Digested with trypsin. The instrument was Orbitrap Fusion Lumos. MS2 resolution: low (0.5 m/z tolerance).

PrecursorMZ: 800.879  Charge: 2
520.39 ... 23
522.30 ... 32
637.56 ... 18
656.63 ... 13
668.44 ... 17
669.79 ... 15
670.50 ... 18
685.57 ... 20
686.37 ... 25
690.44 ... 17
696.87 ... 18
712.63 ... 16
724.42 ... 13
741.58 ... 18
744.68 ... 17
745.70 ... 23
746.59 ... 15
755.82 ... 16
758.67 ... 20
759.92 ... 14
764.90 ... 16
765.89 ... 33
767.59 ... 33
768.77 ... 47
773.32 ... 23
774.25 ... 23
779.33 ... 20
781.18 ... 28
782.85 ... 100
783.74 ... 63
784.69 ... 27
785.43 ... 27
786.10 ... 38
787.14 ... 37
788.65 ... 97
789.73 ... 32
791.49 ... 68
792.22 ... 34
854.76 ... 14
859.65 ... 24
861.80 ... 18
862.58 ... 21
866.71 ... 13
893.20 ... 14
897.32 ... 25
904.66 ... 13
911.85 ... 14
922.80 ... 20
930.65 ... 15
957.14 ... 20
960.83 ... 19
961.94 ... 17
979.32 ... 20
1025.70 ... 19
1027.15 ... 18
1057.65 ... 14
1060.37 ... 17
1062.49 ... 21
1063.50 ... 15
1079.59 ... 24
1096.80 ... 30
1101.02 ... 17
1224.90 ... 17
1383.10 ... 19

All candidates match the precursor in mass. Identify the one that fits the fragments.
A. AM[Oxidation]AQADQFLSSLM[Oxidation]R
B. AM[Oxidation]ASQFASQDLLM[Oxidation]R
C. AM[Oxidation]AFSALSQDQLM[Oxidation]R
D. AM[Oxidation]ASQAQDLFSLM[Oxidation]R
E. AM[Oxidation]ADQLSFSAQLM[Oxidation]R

D, namely AM[Oxidation]ASQAQDLFSLM[Oxidation]R.

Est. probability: 99%
Interpreted peaks: 792.22: p-H2O^2, 522.30: y4, 1096.80: y9, 686.37: b7-H2O, 1079.59: b10, 1062.49: b10-NH3, 1025.70: y8, 1063.50: b10-NH3 M+1, 656.63: y11^2